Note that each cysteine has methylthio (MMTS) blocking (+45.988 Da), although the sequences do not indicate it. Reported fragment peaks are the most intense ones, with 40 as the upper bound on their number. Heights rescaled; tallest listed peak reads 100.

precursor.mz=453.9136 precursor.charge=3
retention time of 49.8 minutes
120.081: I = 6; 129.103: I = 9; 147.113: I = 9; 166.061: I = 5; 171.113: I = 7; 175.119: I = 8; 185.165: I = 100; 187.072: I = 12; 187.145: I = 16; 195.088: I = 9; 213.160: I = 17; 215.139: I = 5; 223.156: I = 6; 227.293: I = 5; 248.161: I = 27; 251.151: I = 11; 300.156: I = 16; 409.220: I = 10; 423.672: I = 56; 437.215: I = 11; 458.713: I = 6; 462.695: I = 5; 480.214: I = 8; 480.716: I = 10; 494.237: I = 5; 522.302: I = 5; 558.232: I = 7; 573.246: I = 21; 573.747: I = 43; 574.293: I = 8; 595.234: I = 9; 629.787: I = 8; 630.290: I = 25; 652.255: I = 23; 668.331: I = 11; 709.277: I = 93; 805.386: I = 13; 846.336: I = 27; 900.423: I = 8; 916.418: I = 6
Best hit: LVTLQHGTFDTK
Certainty: fairly confident
Formula: C61H98N16O19 | Monoisotopic mass: 1358.7194 Da | Cleavages seen: 5 of 11 | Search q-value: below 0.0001 | Observed mass: 1358.719 Da | Order taken from the database: L1-V2, T3-Q5, G7-D10
Assigned peaks: 120.081 [immonium F], 129.103 [y1-H2O], 147.113 [y1], 185.165 [a2], 213.160 [b2], 248.161 [y2], 458.713 [y8-NH3++], 574.293 [y10++], 668.331 [y6], 805.386 [y7], 916.418 [y8-NH3]

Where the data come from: The sample under study is from Arabidopsis thaliana. The study tests whether the nine ATG8 isoforms of Arabidopsis thaliana have specialised functions, using a nonuple atg8 mutant complemented with single isoforms. Proximity labelling proteomics (TurboID fused to ATG8A or ATG8H, with TurboID alone as control) in seedlings under nitrogen starvation or control medium identifies isoform-specific interactors. Sample conditions: strain: Col-0; material: seedlings, 7-day-old; extract: streptavidin pull-down of biotinylated proteins, on-bead trypsin digest. Cleaved with trypsin. Spectra from Orbitrap Exploris 480, fragmentation method HCD.